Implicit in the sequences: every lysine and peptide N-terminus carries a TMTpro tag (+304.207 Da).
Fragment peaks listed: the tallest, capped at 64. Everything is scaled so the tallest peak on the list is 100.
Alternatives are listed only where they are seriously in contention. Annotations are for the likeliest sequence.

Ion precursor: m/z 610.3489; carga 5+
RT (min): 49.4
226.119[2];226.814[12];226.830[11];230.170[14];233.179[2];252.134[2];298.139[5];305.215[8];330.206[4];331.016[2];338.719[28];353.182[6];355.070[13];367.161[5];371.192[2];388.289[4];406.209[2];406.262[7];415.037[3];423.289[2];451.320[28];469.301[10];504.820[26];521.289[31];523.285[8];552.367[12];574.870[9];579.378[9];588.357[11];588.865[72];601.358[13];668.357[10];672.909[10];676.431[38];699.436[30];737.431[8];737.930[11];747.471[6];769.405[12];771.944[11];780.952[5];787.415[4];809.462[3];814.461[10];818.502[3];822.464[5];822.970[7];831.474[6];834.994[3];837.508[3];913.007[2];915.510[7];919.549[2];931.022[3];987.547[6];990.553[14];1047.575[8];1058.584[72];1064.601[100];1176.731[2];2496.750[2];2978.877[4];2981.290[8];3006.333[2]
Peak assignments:
* 451.32 = y1
* 579.38 = y2
* 676.43 = y3
* 338.72 = y3 2+
* 747.47 = y4
* 818.50 = y5
* 919.55 = y6
* 469.30 = b3 2+
* 504.82 = b4 2+
* 1176.73 = b6
* 588.87 = b6 2+
* 672.91 = b8 2+
* 737.43 = b9 2+
* 780.95 = b10 2+
* 831.47 = b11 2+
* 330.21 = y3-NH3 2+
* 771.94 = b10-H2O 2+
* 822.46 = b11-H2O 2+
* 298.14 = internal EAP
* 371.19 = internal TPTA
* 305.22 = whole tag
* 737.93 = b9 2+ M+1
* 822.97 = b11-H2O 2+ M+1
Putative peptide: KAEAPAPAESTPTPTATAAPQK
Confidence in the match: 99%
Other contenders: none in contention
Modifications: only the fixed ones
Chemical formula: C116[13C]21H226N28[15N]6O42
Calculated mass: 3046.7121 Da
Share of listed intensity explained: 39%
Bond coverage: 13 of 21
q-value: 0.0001

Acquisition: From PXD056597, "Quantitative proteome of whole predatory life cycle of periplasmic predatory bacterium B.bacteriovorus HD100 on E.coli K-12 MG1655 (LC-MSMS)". The sample was obtained from Bdellovibrio bacteriovorus HD100. Peptides were produced with trypsin as the protease. MS/MS acquired on Orbitrap Fusion Lumos.